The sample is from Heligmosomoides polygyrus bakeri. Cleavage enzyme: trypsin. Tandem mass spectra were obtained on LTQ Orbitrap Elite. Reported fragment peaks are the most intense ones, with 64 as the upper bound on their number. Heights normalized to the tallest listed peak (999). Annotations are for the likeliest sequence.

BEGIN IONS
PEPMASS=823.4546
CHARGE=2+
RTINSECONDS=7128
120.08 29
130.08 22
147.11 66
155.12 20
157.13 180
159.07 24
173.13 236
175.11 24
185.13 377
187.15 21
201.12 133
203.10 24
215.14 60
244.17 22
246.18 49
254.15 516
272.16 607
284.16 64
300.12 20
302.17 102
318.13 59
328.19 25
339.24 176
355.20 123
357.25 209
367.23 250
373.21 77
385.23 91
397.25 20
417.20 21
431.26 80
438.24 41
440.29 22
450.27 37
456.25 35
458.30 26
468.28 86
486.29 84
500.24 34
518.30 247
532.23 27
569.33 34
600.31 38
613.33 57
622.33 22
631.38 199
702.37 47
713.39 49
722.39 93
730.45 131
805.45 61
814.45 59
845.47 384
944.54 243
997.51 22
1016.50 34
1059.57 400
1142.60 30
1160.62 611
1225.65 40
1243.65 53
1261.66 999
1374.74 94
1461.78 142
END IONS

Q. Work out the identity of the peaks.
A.
y1 +K 147.11
y2 +V 246.18
y5 +SNA 518.30
y6 +I 631.38
y7 +V 730.45
y8 +D 845.47
y9 +V 944.54
y10 +D 1059.57
y11 +T 1160.62
y12 +T 1261.66
y13 +I 1374.74
y14 +S 1461.78
b2 +LA 185.13
b3 +S 272.16
b5 +IT 486.29
b7 +TD 702.37
y1-17 130.08
y11-18 1142.60
y12-18 1243.65
y12-18^2+ 622.33
y14-18^2+ 722.39
b3-18 254.15
b4-18 367.23
b5-18 468.28
b6-18 569.33
a2 157.13
a3 244.17
a5 458.30
prec-18^2+ 814.45
int SI-28 173.13
int IT-28 187.15
int SI 201.12
int TT 203.10
int IT 215.14
int SIT-18 284.16
int TTD-18 300.12
int SIT 302.17
int TTD 318.13
int DVI 328.19
int ASIT 373.21
int TTDV 417.20

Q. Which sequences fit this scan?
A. LASITTDVDVISNAVK
Match confidence: confident